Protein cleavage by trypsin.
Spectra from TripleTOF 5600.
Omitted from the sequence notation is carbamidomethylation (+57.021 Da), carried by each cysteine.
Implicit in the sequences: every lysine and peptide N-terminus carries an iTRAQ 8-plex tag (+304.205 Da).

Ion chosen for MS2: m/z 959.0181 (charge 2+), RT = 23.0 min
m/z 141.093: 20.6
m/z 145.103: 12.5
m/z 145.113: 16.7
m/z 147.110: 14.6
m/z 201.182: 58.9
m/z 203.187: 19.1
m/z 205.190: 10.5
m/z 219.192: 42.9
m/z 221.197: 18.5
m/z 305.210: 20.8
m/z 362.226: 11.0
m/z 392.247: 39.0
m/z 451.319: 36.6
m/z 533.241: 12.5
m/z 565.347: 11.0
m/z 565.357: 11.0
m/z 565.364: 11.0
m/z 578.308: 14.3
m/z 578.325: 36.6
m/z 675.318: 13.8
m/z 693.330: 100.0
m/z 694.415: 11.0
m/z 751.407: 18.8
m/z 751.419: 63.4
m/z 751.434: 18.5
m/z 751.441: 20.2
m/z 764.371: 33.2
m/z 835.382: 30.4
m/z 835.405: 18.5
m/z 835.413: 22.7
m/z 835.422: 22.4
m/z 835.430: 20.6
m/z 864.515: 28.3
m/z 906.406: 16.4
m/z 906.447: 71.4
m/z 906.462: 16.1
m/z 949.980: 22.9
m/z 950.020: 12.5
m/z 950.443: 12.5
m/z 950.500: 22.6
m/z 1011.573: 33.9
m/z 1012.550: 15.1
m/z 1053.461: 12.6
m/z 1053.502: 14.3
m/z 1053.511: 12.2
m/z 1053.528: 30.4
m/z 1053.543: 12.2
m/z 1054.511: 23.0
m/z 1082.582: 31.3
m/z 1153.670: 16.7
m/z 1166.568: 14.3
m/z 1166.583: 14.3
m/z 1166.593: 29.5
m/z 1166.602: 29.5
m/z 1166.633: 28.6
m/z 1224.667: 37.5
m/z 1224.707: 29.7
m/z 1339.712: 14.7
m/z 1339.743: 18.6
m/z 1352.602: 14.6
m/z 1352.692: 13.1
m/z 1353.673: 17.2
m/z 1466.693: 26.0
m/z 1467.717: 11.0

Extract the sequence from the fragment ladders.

The precursor has m/z 959.0181 and charge 2+, which gives a neutral mass of 1916.022 Da.

y ladder (C-terminus first), start = water + proton (19.018):
y1 451.319: +432.301 = K(+304.21)
y2 565.364: +114.045 = N
y3 694.415: +129.051 = E
y4 751.419: +57.004 = G
y5 864.515: +113.096 = L/I
y6 1011.573: +147.058 = F
y ion 1339.712: +328.139 = a gap that this step does not resolve
MH+ minus the last y ion: 577.32 = a gap (could be C(+57.02) + L/I, or S + W, after taking off the terminal +304.21, in either order)

b-ion series, N-terminus onward, starting at 1.007 (a proton):
b1 392.247: +391.240 = S with the terminal +304.21
b ion 578.308: +186.061 = a gap (could be W, or A + D, or E + G, in either order)
b ion 693.330: +115.022 = D
b ion 764.371: +71.041 = A
b ion 835.413: +71.042 = A
b ion 906.447: +71.034 = A
b ion 1053.511: +147.064 = F
b ion 1166.602: +113.091 = L/I
b ion 1466.693: +300.091 = a gap that this step does not resolve
Step from the last b ion to MH+ less water: 432.33 = K(+304.21)

So far the sequence reads S{186.061}DAAAFLGENK, with masses in place of the unread parts. L = Leu or Ile.

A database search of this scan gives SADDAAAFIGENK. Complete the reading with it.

- AD: calculated 186.064, observed 186.061
Its calculated mass is 1916.010 Da, and the precursor gives 1916.022.

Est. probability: 99%
Fragment annotation:
* 693.330 = b4
* 906.447 = b7
* 751.419 = y4
* 392.247 = b1
* 451.319 = y1
* 1011.573 = y6
* 764.371 = b5
* 1224.707 = y9
* 1166.602 = b9
* 864.515 = y5
* 1466.693 = b12
* 835.413 = b6
* 950.500 = p-NH3++
* 1153.670 = y8
* 1339.712 = y10
* 578.308 = b3
* 675.318 = b4-H2O
* 950.020 = p-H2O++
* 1053.511 = b8
* 694.415 = y3
* 565.364 = y2